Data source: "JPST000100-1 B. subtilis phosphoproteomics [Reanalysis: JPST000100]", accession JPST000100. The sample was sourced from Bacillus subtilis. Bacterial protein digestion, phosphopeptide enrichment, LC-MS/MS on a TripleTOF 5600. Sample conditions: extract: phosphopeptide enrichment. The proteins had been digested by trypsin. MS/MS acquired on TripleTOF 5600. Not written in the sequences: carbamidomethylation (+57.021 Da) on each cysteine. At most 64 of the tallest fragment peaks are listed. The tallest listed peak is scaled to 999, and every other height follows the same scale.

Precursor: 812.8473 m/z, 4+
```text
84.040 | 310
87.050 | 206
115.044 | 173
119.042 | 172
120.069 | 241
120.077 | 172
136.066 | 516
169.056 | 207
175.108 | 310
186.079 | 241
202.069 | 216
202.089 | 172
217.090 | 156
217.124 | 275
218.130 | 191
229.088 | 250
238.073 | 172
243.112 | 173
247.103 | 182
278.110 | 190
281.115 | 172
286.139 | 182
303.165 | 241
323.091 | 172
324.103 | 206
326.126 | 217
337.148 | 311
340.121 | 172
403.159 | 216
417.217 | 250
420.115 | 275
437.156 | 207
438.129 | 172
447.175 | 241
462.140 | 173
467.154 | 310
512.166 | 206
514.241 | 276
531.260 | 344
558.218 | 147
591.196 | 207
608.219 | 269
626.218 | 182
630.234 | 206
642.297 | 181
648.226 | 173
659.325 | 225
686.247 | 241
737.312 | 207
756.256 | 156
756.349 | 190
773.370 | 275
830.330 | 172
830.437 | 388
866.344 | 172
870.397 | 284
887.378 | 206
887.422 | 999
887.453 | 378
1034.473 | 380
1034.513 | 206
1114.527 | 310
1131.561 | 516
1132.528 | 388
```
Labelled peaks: 417.217: y3 +NQR | 531.260: y4 +N | 659.325: y5 +Q | 773.370: y6 +N | 887.422: y8 +GG | 1034.473: y9 +F | 887.378: y17^2 | 608.219: b6 | 866.344: b9 +GNS | 514.241: y4-NH3 | 642.297: y5-NH3 | 756.349: y6-NH3 | 870.397: y8-NH3 | 591.196: b6-NH3 | 648.226: b7-NH3
Best match: SGGYNEGNSGGGQYFGGGQNDNPFGGNQNNQR
Confidence: fairly confident, 90%
Could also be: nothing close
Precursor mass error: +8.5 ppm; Explained intensity: 28%; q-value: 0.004; Organism: Bacillus subtilis; Precursor neutral mass: 3247.360 Da; Order not fixed by the main ion series: S1-E6, G7-S9, G10-F15, G16-P23, N30-R32